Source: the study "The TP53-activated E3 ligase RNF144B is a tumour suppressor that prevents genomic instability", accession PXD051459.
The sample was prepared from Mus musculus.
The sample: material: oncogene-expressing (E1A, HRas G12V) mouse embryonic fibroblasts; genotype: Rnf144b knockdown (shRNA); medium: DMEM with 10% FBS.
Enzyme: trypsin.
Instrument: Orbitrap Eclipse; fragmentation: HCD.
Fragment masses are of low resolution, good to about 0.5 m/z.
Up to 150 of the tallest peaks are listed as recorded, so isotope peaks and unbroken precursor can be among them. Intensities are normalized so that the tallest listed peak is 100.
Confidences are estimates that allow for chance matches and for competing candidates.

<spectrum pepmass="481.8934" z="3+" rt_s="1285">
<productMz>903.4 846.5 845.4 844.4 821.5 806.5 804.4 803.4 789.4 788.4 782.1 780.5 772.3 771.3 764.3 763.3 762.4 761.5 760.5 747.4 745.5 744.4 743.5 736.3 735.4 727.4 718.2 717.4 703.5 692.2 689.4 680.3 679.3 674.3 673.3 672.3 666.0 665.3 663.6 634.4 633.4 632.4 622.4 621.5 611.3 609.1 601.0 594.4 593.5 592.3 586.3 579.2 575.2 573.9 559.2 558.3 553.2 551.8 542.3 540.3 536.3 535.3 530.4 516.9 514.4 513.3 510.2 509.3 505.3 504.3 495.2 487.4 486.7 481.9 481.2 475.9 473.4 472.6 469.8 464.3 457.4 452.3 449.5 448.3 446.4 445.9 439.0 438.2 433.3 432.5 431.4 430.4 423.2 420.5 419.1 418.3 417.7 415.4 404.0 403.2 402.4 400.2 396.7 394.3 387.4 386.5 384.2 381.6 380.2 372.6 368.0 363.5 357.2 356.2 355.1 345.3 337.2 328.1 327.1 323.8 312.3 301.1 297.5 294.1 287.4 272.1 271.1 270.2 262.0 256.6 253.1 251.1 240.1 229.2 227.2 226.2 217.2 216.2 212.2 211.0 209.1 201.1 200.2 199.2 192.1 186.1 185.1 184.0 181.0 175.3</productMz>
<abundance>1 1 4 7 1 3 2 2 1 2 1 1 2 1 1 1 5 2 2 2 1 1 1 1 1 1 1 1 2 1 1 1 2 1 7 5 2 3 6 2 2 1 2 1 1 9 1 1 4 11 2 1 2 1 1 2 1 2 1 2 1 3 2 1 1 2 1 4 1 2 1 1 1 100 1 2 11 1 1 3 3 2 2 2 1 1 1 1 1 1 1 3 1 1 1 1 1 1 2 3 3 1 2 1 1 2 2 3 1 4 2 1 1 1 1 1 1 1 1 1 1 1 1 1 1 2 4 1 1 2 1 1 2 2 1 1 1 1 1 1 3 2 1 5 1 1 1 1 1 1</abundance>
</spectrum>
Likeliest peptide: RVGSGTNVC(cam)ELHD
Confidence: almost certain, 99%
Chemical formula: C57H94N20O22S | Error: +0.8 ppm | Bond coverage: 7 of 12 | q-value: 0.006 | Protein match: Intraflagellar transport-associated protein (Iftap, Q9CQI4) | Taxon: Mus musculus | Measured neutral mass: 1442.658 Da
Fragment annotation: 271.1: y2 | 384.2: y3 | 400.2: b4 | 513.3: y4 | 558.3: b6 | 672.3: b7 | 673.3: y5 | 674.3: y5 M+1 | 772.3: y6